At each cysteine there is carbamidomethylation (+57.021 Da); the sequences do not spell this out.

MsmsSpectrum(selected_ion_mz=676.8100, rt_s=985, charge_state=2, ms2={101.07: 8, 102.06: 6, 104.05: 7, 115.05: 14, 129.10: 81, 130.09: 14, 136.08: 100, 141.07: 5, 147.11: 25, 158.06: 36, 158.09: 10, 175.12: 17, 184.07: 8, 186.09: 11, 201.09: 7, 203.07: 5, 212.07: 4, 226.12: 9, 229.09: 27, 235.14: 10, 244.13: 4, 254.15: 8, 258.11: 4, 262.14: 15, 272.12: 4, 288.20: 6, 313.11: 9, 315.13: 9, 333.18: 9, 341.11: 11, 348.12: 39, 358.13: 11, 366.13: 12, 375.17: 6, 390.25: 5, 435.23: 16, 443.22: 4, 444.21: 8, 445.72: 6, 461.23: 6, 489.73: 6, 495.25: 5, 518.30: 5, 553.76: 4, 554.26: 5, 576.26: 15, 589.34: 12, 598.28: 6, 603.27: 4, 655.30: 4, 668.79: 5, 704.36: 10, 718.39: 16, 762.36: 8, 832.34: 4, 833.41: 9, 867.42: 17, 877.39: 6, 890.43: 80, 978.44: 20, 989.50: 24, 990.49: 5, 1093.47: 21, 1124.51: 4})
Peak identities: 147.11: y1 +K, 262.14: y2 +D, 333.18: y3 +A, 461.23: y4 +Q, 576.26: y5 +D, 704.36: y6 +K, 867.42: y7 +Y, 1124.51: y9 +EQ, 598.28: y10^2+ +A, 158.06: b1 +(carb)-N, 229.09: b2 +A, 358.13: b3 +E, 129.10: y1-18, 130.09: y1-17, 244.13: y2-18, 443.22: y4-18, 444.21: y4-17, 978.44: y8-17, 489.73: y8-17^2+, 553.76: y9-18^2+, 554.26: y9-17^2+, 212.07: b2-17, 341.11: b3-17, 201.09: internal-AE, 258.11: internal-EQ, 315.13: internal-DQA, 101.07: immonium Q, 102.06: immonium E, 136.08: immonium Y
Candidate sequences:
#1 (carb)-NAEQYKDQADK, 99%
Modifications: carbamylation on the N-terminus
Precursor mass error: +3.7 ppm
Explained intensity: 53%
Bond coverage: 10 of 10
Measured neutral mass: 1351.605 Da
Residues the ladder does not order: none

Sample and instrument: Source species: Homo sapiens. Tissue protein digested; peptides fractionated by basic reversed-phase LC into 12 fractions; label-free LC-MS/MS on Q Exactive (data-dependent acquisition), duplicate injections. Recorded for this sample: material: lung tissue; clinical group: adjacent non-tumor lung; method: label-free LC-MS/MS, Q Exactive, basic reversed-phase fractionation; fraction: bRPLC fraction 05. The proteins had been digested by trypsin. How were the ions fragmented? By HCD.